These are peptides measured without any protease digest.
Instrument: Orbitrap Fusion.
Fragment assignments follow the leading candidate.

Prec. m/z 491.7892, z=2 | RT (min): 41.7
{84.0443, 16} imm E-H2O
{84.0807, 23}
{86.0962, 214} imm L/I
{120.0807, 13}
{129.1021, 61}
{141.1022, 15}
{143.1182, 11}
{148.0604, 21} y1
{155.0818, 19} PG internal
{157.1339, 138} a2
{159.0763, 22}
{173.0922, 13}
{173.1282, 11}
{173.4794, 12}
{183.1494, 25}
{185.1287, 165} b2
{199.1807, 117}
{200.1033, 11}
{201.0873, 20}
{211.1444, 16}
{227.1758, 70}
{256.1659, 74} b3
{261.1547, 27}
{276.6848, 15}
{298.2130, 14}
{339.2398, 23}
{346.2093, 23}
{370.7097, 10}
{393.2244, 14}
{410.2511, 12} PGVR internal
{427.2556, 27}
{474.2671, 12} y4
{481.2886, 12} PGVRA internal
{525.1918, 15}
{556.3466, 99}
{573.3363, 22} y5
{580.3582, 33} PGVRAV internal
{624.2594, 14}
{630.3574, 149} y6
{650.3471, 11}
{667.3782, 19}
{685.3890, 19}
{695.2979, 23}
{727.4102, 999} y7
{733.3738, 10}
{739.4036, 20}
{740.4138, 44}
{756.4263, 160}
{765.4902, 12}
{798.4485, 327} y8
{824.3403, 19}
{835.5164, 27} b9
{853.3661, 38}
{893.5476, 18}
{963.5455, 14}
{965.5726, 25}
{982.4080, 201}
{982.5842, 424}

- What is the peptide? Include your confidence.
  ALAPGVRAVE
P(correct): 0.99

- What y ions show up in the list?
  y1, y4, y5, y6, y7 and y8.

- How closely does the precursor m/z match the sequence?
  Using the theoretical m/z of 491.7876, one obtains an error of +3.2 ppm.

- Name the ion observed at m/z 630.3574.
  The peak at m/z 630.3574 is the ion y6, which here means the last 6 residues (GVRAVE), charge 1+.

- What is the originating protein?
  E3 ubiquitin-protein ligase RNF114 (RNF114, Q9Y508), residues 70 to 79.